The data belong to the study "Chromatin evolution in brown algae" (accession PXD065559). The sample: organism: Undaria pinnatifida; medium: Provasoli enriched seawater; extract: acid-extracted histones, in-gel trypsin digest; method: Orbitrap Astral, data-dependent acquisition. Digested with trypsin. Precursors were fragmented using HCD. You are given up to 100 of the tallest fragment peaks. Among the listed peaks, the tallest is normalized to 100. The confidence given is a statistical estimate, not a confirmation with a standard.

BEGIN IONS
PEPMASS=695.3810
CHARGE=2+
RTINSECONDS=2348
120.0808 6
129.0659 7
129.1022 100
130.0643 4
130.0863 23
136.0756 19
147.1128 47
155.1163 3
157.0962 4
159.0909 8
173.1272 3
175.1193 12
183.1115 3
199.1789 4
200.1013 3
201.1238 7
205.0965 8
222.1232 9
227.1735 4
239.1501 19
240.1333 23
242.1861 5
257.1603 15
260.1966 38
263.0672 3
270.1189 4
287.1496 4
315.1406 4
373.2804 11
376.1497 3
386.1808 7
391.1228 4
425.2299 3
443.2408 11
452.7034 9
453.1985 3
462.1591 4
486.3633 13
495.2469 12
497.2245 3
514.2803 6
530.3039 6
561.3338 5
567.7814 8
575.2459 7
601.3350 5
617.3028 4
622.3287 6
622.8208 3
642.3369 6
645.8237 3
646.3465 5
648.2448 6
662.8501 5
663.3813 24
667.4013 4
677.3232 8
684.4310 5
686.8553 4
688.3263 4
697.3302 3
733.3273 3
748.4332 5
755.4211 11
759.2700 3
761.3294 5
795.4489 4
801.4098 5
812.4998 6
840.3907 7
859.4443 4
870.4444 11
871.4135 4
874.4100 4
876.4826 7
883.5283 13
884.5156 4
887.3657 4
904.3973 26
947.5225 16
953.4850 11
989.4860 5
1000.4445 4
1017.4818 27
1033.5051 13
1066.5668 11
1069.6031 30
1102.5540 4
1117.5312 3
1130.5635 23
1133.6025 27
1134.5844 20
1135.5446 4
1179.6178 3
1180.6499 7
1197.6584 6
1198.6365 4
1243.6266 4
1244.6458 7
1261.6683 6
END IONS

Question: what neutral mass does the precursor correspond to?
Subtract 1.00728 from the m/z and multiply the result by 2: 1388.747 Da.

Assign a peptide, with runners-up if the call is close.
KQWAQM(ox)DIIIK
Probability correct: 0.99

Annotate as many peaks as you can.
129.1022 -> y1-H2O, 147.1128 -> y1, 260.1966 -> y2, 1069.6031 -> y9-CH4SO, 1017.4818 -> b8, 1133.6025 -> y9, 904.3973 -> b7, 663.3813 -> prec-CH4SO^2, 1130.5635 -> b9, 130.0863 -> y1-NH3, 240.1333 -> b2-NH3, 239.1501 -> b2-H2O, 947.5225 -> y8, 257.1603 -> b2, 486.3633 -> y4, 883.5283 -> y8-CH4SO, 1066.5668 -> b9-CH4SO, 373.2804 -> y3, 443.2408 -> b3, 953.4850 -> b8-CH4SO, 452.7034 -> b7^2, 159.0909 -> imm. W, 386.1808 -> b6-H2O^2, 876.4826 -> y7, 1244.6458 -> y10-NH3, 642.3369 -> b5, 1197.6584 -> y10-CH4SO, 514.2803 -> b4, 622.3287 -> b10^2, 1261.6683 -> y10, 748.4332 -> y6, 242.1861 -> y2-H2O, 684.4310 -> y6-CH4SO, 989.4860 -> a8, 227.1735 -> internal II, 199.1789 -> internal II-CO, 1000.4445 -> b8-NH3, 887.3657 -> b7-NH3, 200.1013 -> internal AQ, 263.0672 -> internal M(ox)D, 622.8208 -> y10-NH3^2, 425.2299 -> b3-H2O